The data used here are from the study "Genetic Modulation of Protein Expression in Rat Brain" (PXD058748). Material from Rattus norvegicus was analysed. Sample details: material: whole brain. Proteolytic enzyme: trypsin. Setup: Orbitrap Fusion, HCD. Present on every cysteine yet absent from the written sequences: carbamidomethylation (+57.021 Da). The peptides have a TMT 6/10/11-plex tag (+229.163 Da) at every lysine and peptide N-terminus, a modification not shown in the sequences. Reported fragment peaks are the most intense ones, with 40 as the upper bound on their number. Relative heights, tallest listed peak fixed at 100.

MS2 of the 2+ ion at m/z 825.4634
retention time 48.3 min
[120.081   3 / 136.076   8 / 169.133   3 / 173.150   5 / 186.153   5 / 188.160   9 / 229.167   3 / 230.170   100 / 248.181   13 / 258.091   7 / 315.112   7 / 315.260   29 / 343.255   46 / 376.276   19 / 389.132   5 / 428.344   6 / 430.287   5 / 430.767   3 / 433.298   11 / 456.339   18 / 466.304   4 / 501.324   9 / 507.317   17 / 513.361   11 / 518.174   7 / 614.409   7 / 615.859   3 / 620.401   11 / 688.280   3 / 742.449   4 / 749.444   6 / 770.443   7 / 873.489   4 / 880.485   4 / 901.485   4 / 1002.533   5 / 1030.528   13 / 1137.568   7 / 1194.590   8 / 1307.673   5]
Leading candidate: LLGPCMEIMK, 99%
Mods: only the fixed ones
Theoretical neutral mass: 1648.9120 Da
Mass error: +0.1 ppm
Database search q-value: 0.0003
Protein's organism: Rattus norvegicus
Neutral mass: 1648.912 Da
Peak identities:
376.28,y1
507.32,y2
620.40,y3
749.44,y4
880.49,y5
1137.57,y7
1194.59,y8
1307.67,y9
343.26,b1
456.34,b2
513.36,b3
770.44,b5
901.49,b6
1030.53,b7
315.26,a1
428.34,a2
742.45,a5
873.49,a6
1002.53,a7
258.09,int(PC)
315.11,int(GPC)
389.13,int(PCM)
518.17,int(PCME)
230.17,cleaved tag